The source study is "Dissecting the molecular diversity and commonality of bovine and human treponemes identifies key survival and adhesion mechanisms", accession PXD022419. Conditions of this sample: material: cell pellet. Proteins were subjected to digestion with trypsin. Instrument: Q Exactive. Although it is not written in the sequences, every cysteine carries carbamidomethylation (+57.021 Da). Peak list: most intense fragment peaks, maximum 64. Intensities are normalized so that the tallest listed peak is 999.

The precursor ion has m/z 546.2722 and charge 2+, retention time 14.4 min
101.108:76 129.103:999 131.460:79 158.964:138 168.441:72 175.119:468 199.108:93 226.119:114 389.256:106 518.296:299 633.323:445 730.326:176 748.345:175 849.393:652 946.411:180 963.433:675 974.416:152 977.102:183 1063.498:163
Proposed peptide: KNTDDETIR
Chance of being right: 99%
PTMs: none | Calculated monoisotopic mass: 1090.5255 Da | Intensity explained: 64%
Ions assigned:
- 175.119: y1
- 389.256: y3
- 518.296: y4
- 633.323: y5
- 748.345: y6
- 849.393: y7
- 963.433: y8
- 730.326: y6-18
- 946.411: y8-17
- 226.119: b2-17
- 101.108: a1